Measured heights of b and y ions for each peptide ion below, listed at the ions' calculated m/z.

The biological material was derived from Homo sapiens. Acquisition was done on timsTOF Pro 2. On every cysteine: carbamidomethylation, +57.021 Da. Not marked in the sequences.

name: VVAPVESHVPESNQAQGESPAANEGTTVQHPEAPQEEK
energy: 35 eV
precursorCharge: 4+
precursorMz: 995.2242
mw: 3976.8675
mz_array: [270.181, 646.318, 701.346, 737.370, 772.889, 836.918, 865.429, 918.504, 927.442, 929.950, 973.466, 1016.982, 1060.498, 1093.030, 1125.019, 1144.600, 1153.530, 1214.572, 1217.559, 1253.078]
intensity_array: [684, 913, 728, 579, 684, 801, 321, 450, 364, 537, 801, 660, 555, 561, 999, 493, 506, 635, 654, 586]
assignment: ["b3", "y11^2+", "y6", "b14^2+", "b15^2+", "b16^2+", "b17^2+", "b9", "y8", "b18^2+", "b19^2+", "y19^2+", "y20^2+", "b22^2+", "y21^2+", "b11", "y22^2+", "b24^2+", "y23^2+", "y24^2+"]

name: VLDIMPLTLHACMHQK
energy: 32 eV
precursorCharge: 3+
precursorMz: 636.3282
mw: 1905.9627
mz_array: [328.187, 572.311, 668.337, 733.857, 774.339, 790.399, 847.912, 880.936, 911.397, 1125.529, 1335.666]
intensity_array: [758, 103, 591, 354, 157, 413, 492, 999, 428, 271, 354]
assignment: ["b3", "b5", "y11^2+", "y12^2+", "y6", "y13^2+", "y14^2+", "b15^2+", "y7", "y9", "y11"]

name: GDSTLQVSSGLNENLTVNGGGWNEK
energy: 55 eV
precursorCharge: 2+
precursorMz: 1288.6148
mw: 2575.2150
mz_array: [602.278, 701.346, 747.342, 1061.501, 1288.602, 1288.628]
intensity_array: [72, 751, 551, 464, 999, 719]
assignment: ["b6", "b7", "y7", "y10", "b13", "y12"]

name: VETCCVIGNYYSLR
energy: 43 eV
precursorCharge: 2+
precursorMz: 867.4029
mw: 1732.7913
mz_array: [375.235, 490.197, 538.298, 650.227, 701.362, 749.296, 815.405, 862.380, 872.426, 985.510, 1033.444, 1084.579, 1244.609, 1404.640, 1505.688, 1634.730]
intensity_array: [307, 189, 222, 351, 132, 209, 406, 261, 999, 478, 178, 181, 110, 162, 376, 192]
assignment: ["y3", "b4", "y4", "b5", "y5", "b6", "y6", "b7", "y7", "y8", "b9", "y9", "y10", "y11", "y12", "y13"]

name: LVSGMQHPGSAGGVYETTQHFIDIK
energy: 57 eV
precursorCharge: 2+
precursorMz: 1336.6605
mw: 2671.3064
mz_array: [488.308, 616.312, 635.376, 753.371, 772.435, 850.424, 907.445]
intensity_array: [999, 605, 526, 552, 79, 482, 394]
assignment: ["y4", "b6", "y5", "b7", "y6", "b8", "b9"]

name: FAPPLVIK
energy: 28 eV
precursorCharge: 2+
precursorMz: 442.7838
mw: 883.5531
mz_array: [359.265, 472.349, 569.402, 666.455, 737.492]
intensity_array: [502, 678, 599, 999, 406]
assignment: ["y3", "y4", "y5", "y6", "y7"]

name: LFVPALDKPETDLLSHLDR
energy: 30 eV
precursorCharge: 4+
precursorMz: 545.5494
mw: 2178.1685
mz_array: [261.160, 290.146, 360.228, 370.706, 403.230, 535.285, 540.289, 599.807, 627.321, 648.333, 712.381, 740.405, 769.894, 826.436, 853.489, 861.955, 910.481, 968.516, 1069.564, 1198.606, 1295.659]
intensity_array: [440, 390, 377, 667, 595, 708, 254, 572, 999, 477, 604, 436, 590, 695, 136, 490, 518, 204, 390, 381, 268]
assignment: ["b2", "y2", "b3", "y6^2+", "y3", "y9^2+", "y4", "y10^2+", "y5", "y11^2+", "y12^2+", "y6", "y13^2+", "y14^2+", "y7", "y15^2+", "y16^2+", "y8", "y9", "y10", "y11"]

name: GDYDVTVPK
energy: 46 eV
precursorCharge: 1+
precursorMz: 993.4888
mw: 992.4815
mz_array: [343.234, 444.282, 543.350, 550.214, 651.262, 750.330]
intensity_array: [618, 440, 999, 795, 513, 802]
assignment: ["y3", "y4", "y5", "b5", "b6", "b7"]

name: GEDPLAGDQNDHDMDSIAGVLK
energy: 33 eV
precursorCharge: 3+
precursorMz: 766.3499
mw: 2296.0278
mz_array: [416.287, 512.235, 583.272, 640.294, 687.440, 755.321, 829.378, 857.889, 893.407, 949.949, 998.476, 1048.534, 1185.593]
intensity_array: [508, 396, 374, 234, 619, 709, 999, 558, 754, 363, 553, 212, 240]
assignment: ["y4", "b5", "b6", "b7", "y7", "b8", "y15^2+", "y16^2+", "y17^2+", "y18^2+", "y19^2+", "y10", "y11"]

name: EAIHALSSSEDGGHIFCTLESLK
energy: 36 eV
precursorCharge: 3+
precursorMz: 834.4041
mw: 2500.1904
mz_array: [347.229, 451.230, 476.271, 522.267, 589.356, 635.351, 652.837, 681.348, 690.403, 696.313, 722.383, 738.861, 752.855, 846.898, 850.434, 896.447, 933.931, 990.473, 997.502, 1025.991, 1077.992, 1094.521, 1110.586, 1121.508, 1140.517, 1151.063, 1197.538]
intensity_array: [267, 390, 354, 999, 308, 460, 473, 970, 189, 810, 748, 740, 423, 374, 452, 411, 321, 465, 267, 633, 469, 337, 136, 226, 111, 938, 304]
assignment: ["y3", "b4", "y4", "b5", "y5", "b6", "y11^2+", "y12^2+", "y6", "b14^2+", "b7", "y13^2+", "b15^2+", "y15^2+", "y7", "b9", "y17^2+", "y18^2+", "y8", "y19^2+", "b20^2+", "y20^2+", "y9", "b21^2+", "b11", "y21^2+", "b12"]

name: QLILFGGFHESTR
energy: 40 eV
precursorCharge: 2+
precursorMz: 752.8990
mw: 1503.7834
mz_array: [355.234, 363.199, 468.318, 615.386, 890.411, 1037.480, 1142.599, 1150.564, 1263.648]
intensity_array: [488, 141, 405, 376, 764, 353, 247, 999, 335]
assignment: ["b3", "y3", "b4", "b5", "y8", "y9", "b10", "y10", "y11"]

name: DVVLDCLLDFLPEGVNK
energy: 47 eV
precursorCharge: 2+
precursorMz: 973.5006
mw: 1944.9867
mz_array: [314.171, 417.246, 427.255, 542.282, 643.341, 756.425, 815.397, 903.493, 1018.520, 1131.604, 1190.576, 1303.660, 1404.719, 1519.746]
intensity_array: [603, 738, 872, 469, 999, 396, 416, 537, 550, 295, 268, 577, 510, 335]
assignment: ["b3", "y4", "b4", "b5", "y6", "y7", "b7", "y8", "y9", "y10", "b10", "b11", "y12", "y13"]